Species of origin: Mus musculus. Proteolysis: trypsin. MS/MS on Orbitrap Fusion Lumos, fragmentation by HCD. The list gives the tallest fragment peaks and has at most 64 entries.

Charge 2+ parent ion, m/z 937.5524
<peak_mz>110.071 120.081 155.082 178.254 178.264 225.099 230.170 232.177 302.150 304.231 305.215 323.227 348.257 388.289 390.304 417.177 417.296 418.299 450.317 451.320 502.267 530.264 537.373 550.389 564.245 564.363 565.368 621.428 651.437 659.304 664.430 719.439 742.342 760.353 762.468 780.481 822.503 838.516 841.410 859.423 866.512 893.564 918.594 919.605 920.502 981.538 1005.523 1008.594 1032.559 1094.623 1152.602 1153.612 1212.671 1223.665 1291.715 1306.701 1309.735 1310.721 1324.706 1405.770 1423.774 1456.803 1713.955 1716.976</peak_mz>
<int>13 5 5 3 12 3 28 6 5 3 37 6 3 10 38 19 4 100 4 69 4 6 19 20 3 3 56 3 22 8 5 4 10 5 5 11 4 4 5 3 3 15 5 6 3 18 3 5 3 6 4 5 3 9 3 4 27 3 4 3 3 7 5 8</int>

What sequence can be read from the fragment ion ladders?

The precursor appears at m/z 937.5524 with charge 2+; its neutral mass is 1873.090 Da.

y series, C-terminal end first, starting from the mass of water plus a proton (19.018):
y1 451.320: +432.302 = K(+304.21)
y2 550.389: +99.069 = V
y3 651.437: +101.048 = T
y4 780.481: +129.044 = E
y5 893.564: +113.083 = L/I
y6 1008.594: +115.030 = D
y8 1212.671: +204.077 = a gap that fits F + G (order open)
y9 1309.735: +97.064 = P
y10 1456.803: +147.068 = F
Subtracting the last y ion from MH+: 417.29 = L/I with the terminal +304.21

For the b series, read from the N-terminus and start from a proton (1.007):
b1 418.299: +417.292 = L/I with the terminal +304.21
b2 565.368: +147.069 = F
b4 719.439: +154.071 = a gap that fits G + P (order open)
b5 866.512: +147.073 = F
b6 981.538: +115.026 = D
b7 1094.623: +113.085 = L/I
b8 1223.665: +129.042 = E
b9 1324.706: +101.041 = T
b10 1423.774: +99.068 = V
From: last b ion; to: whole peptide (MH+ - H2O); difference: 432.31 = K(+304.21)

From b 719.439, y 1212.671 and the neutral mass: 57.01 = G

Result: (+304.21)-LFPGFDLETVK(+304.21), 1873.085 Da (calculated). The steps do not tell L from I, so the letters chosen there are not shown by the ladders.

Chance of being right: 0.99
Ion assignments: 120.08 = imm(F) | 155.08 = internal-PG | 302.15 = internal-FPG | 305.22 = tag ion | 390.30 = a(1) | 417.18 = internal-PGFD | 418.30 = b(1) | 451.32 = y(1) | 530.26 = internal-PGFDL | 537.37 = a(2) | 550.39 = y(2) | 565.37 = b(2) | 651.44 = y(3) | 659.30 = internal-PGFDLE | 719.44 = b(4) | 762.47 = y(4)-H2O | 780.48 = y(4) | 838.52 = a(5) | 866.51 = b(5) | 893.56 = y(5) | 981.54 = b(6) | 1008.59 = y(6) | 1094.62 = b(7) | 1212.67 = y(8) | 1223.67 = b(8) | 1291.72 = y(9)-H2O | 1306.70 = b(9)-H2O | 1309.74 = y(9) | 1324.71 = b(9) | 1405.77 = b(10)-H2O | 1423.77 = b(10) | 1456.80 = y(10)